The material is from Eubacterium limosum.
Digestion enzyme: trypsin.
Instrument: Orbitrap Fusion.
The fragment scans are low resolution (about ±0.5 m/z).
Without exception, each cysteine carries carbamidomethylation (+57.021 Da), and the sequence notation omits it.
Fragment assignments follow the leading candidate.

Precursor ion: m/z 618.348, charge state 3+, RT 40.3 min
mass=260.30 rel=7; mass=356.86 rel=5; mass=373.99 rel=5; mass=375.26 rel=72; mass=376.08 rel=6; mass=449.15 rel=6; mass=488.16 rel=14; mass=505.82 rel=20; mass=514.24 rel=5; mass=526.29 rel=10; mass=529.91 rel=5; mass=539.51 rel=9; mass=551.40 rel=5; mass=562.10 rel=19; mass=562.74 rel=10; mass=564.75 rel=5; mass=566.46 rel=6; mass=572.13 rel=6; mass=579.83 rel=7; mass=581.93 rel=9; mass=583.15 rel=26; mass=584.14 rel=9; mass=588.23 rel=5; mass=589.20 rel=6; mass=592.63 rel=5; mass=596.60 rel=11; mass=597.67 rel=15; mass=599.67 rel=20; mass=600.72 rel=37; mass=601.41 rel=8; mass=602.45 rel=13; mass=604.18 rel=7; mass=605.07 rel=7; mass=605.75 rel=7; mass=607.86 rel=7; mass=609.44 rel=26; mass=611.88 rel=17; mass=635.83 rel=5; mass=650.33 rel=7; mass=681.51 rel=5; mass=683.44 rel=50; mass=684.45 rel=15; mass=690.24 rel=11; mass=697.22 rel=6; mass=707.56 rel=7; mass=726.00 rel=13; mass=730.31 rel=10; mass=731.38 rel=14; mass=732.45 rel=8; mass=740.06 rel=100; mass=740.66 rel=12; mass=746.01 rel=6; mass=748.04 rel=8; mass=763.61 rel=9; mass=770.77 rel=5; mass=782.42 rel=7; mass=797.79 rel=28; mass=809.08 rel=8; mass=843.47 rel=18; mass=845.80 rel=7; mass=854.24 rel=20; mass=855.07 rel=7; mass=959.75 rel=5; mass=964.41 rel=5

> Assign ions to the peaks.
260.30 [y2 +IK], 375.26 [y3 +D], 488.16 [y4 +L], 601.41 [y5 +I], 730.31 [y6 +E], 843.47 [y7 +L], 697.22 [b6], 449.15 [b8 2+ +AE], 505.82 [b9 2+ +I], 562.10 [b10 2+ +L], 683.44 [b12 2+ +EI], 740.06 [b13 2+ +L], 854.24 [b15 2+ +DI], 376.08 [y3 isotope]

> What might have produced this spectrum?
#1 NKLDPEAEILEILDIK: near certain